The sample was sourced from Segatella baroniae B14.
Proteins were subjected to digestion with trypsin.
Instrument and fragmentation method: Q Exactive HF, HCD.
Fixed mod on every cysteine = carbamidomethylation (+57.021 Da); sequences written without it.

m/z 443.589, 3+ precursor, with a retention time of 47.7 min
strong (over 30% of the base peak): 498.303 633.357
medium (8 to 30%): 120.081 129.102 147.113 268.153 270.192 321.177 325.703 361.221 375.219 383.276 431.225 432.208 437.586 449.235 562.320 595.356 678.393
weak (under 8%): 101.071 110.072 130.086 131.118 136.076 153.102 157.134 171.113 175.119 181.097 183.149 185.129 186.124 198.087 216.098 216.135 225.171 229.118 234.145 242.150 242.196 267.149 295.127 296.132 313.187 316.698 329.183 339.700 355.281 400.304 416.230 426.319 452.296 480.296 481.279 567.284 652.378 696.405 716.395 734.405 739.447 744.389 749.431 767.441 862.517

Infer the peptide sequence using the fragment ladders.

The precursor ion at m/z 443.589 carries charge 3+, so its neutral mass is 1327.745 Da.

Beginning at water plus a proton (19.018), read the y ions from the C-terminus:
y1 147.113: +128.095 = K
y2 234.145: +87.032 = S
y3 321.177: +87.032 = S
y4 449.235: +128.058 = Q
y5 562.320: +113.085 = L/I
y6 633.357: +71.037 = A
y7 734.405: +101.048 = T
Interval from the last y ion to the full peptide (MH+): 594.35 = a gap that this step does not resolve

Series: b; read from: N-terminus; start: a proton (1.007):
b2 270.192: +269.185 = a gap (could be L/I + R, in either order)
b3 383.276: +113.084 = L/I
b4 498.303: +115.027 = D
b5 595.356: +97.053 = P
b6 696.405: +101.049 = T
b7 767.441: +71.036 = A

From these steps alone: <gap 269.185>LDPTALQSSK. Mass does not tell L from I, so L stands for either.

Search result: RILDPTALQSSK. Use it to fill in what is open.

The gap of 269.185 is RI, calculated 269.185.
Total: 1327.746 Da calculated, 1327.745 Da from the precursor.

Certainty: almost certain
Identified fragments:
immonium Q 101.07
y1-H2O 129.10
y1-NH3 130.09
y1 147.11
internal AL-CO 157.13
internal AL 185.13
internal QS-H2O 198.09
internal QS 216.10
y2-H2O 216.14
internal LD 229.12
y2 234.15
internal LQ 242.15
a2 242.20
b2 270.19
internal ALQ 313.19
y3 321.18
internal LQS 329.18
b6-H2O²⁺ 339.70
a3 355.28
b7-H2O²⁺ 375.22
b3 383.28
y8²⁺ 416.23
y4-H2O 431.23
y4-NH3 432.21
precursor-H2O³⁺ 437.59
y4 449.24
b4-H2O 480.30
b4-NH3 481.28
b4 498.30
y5 562.32
b5 595.36
y6 633.36
b6-H2O 678.39
b6 696.41
y7-H2O 716.40
y7 734.41
a7 739.45
b7-H2O 749.43
b7 767.44
b8-H2O 862.52